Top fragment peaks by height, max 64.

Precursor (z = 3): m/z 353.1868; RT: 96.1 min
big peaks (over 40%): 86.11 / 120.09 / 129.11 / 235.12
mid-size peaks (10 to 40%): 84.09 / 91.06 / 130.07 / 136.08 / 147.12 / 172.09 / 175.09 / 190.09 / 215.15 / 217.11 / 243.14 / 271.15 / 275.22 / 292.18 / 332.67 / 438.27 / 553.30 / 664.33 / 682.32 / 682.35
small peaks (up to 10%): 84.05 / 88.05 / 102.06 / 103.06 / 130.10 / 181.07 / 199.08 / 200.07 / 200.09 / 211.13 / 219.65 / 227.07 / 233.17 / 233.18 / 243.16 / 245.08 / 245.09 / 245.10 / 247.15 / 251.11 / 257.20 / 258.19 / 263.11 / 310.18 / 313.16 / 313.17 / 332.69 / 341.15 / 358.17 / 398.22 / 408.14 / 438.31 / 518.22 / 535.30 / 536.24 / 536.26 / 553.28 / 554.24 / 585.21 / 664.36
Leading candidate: DFLEDYKK (very likely, 95%)
Modified residues: none
Formula: C49H72N10O16
Precursor mass error: +24.3 ppm
Matched intensity: 16%
Cleavages seen: 4 of 7
Protein match: Aconitate hydratase B (acnB, P56418)
Protein positions: 3-10
Precursor neutral mass: 1056.539 Da
Order not shown by the fragments: D1-F2, Y6-K8
Fragment ions: {"b2-H2O": 245.09, "y5-H2O++": 332.67, "y6++": 398.22, "y3": 438.27, "y4-H2O": 535.30, "y4-NH3": 536.26, "y4": 553.30, "y5-H2O": 664.33, "y5": 682.35}

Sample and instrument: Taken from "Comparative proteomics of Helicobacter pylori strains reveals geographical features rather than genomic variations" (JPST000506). Conditions of this sample: organism: Helicobacter pylori. Enzymatic digestion was performed using trypsin.